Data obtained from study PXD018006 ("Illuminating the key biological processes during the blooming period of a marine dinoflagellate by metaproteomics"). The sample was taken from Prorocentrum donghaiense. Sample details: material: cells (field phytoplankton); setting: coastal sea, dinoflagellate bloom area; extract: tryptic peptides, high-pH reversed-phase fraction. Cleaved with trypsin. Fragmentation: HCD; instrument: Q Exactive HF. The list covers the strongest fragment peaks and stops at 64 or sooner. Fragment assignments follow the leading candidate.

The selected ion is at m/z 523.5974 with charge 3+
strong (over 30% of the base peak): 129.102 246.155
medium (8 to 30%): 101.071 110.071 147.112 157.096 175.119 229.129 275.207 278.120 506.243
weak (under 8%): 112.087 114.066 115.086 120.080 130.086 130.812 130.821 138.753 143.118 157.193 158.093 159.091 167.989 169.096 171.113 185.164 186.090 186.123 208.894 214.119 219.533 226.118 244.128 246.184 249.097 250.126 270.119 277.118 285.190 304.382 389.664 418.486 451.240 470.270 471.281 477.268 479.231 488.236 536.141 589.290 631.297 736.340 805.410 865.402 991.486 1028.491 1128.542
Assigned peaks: y1 +K = 147.112; y2 +K = 275.207; y4 +SD = 477.268; y7 +AEQ = 805.410; y8 +W = 991.486; y9 +H = 1128.542; b2 +VG = 157.096; b3 +G = 214.119; y1-NH3 = 130.086; a2 = 129.102; a3 = 186.123; Q immonium = 101.071; H immonium = 110.071; W immonium = 159.091
What it could be:
* VGGVQHWAEQSDKK - very high, 99%
Explained intensity: 34%
Bonds covered: 8 of 13
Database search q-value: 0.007
Protein match: phosphoserine transaminase (PCOR1329_LOCUS79045, A0ABN9XR52)
Position in protein: 261-274
Precursor neutral mass: 1567.770 Da